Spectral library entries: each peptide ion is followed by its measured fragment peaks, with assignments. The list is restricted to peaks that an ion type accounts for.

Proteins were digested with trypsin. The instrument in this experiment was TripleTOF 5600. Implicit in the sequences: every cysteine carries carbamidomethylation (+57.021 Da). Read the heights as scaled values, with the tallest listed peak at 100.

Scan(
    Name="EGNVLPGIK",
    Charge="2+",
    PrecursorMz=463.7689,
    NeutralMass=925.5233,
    mz_values=np.array([414.272, 283.104, 527.354, 155.083, 268.166, 382.171, 317.220, 169.061, 147.113, 626.421, 260.197, 130.086, 301.120, 129.103, 797.492, 495.260, 740.461, 381.250, 496.248]),
    intensity_values=np.array([100, 44, 39, 23, 21, 21, 16, 13, 11, 9, 8, 6, 5, 5, 5, 4, 4, 2, 1]),
    assignment=["y4", "b3-H2O", "y5", "internal-PG", "internal-LPG", "b4-H2O", "y3", "b2-H2O", "y1", "y6", "y2", "y1-NH3", "b3", "y1-H2O", "y8", "b5-H2O", "y7", "internal-LPGI", "b5-NH3"]
)
Confidence in the match: very high, 99%

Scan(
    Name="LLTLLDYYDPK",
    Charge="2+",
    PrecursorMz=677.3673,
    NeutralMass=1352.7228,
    mz_values=np.array([1127.571, 244.165, 913.427, 800.342, 199.180, 668.354, 1026.517, 310.215, 328.222, 1110.574, 187.145, 685.309, 226.156, 423.299, 1092.558, 564.291, 1240.642, 442.161, 215.140, 896.413]),
    intensity_values=np.array([100, 93, 91, 78, 45, 39, 39, 30, 30, 30, 27, 21, 18, 18, 18, 15, 15, 12, 12, 9]),
    assignment=["y9", "y2", "y7", "y6", "a2", "precursor-H2O++", "y8", "b3-H2O", "b3", "b9", "internal-LT-CO", "y5", "y2-H2O", "b4-H2O", "b9-H2O", "y9++", "y10", "internal-DYY", "internal-LT", "y7-NH3"]
)
Confidence in the match: very high, 99%

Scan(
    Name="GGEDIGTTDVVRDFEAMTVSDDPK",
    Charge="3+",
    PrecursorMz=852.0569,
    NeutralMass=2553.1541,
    mz_values=np.array([2082.970, 2554.160, 244.164, 359.116, 472.201, 444.206, 963.439, 761.367, 892.410, 561.244, 1013.461, 244.092, 1156.043, 660.328, 359.193, 1098.510, 2064.974, 1662.767, 226.155, 474.225, 1092.469, 612.263, 1708.824, 454.194, 796.361, 341.106, 962.956, 102.055, 1044.476]),
    intensity_values=np.array([100, 94, 73, 45, 35, 34, 29, 29, 20, 20, 17, 16, 15, 15, 14, 13, 13, 12, 10, 10, 10, 9, 9, 8, 8, 8, 7, 6, 6]),
    assignment=["y19", "precursor", "y2", "b4", "b5", "a5", "y9", "y7", "y8", "y5", "y18++", "b3", "y21++", "y6", "y3", "b21++", "y19-H2O", "b16", "y2-H2O", "y4", "y10", "b7-H2O", "y15", "b5-H2O", "b15++", "b4-H2O", "y17++", "immonium E", "b11"]
)
Confidence in the match: very high, 99%

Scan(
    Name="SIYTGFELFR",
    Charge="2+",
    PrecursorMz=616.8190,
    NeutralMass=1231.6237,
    mz_values=np.array([1032.517, 869.454, 768.404, 173.129, 136.077, 564.309, 435.276, 1014.503, 201.124, 711.390, 120.083, 607.818, 265.117, 175.117, 516.763, 322.193, 364.189, 158.095, 277.118, 465.242, 507.753, 751.379]),
    intensity_values=np.array([100, 60, 53, 42, 30, 12, 12, 11, 9, 8, 7, 7, 6, 5, 5, 5, 3, 3, 3, 3, 3, 3]),
    assignment=["y8", "y7", "y6", "a2", "immonium Y", "y4", "y3", "y8-H2O", "b2", "y5", "immonium F", "precursor-H2O++", "internal-YT", "y1", "y8++", "y2", "b3", "y1-NH3", "internal-FE", "b4", "y8-H2O++", "y6-NH3"]
)
Confidence in the match: very high, 99%

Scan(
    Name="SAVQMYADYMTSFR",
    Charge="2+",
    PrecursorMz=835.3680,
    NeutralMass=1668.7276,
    mz_values=np.array([1153.505, 1284.541, 990.437, 919.396, 1412.584, 804.363, 258.147, 386.207, 826.379, 510.270, 517.244, 641.306, 136.078, 680.300, 1135.473, 260.108, 866.363, 1266.515, 1330.562, 1395.546]),
    intensity_values=np.array([100, 59, 49, 33, 28, 20, 17, 15, 15, 14, 14, 12, 10, 9, 7, 6, 6, 6, 6, 6]),
    assignment=["y9", "y10", "y8", "y7", "y11", "y6", "b3", "b4", "precursor-H2O++", "y4", "b5", "y5", "immonium Y", "b6", "y9-H2O", "internal-QM", "b8", "y10-H2O", "b12-H2O", "y11-NH3"]
)
Confidence in the match: very high, 99%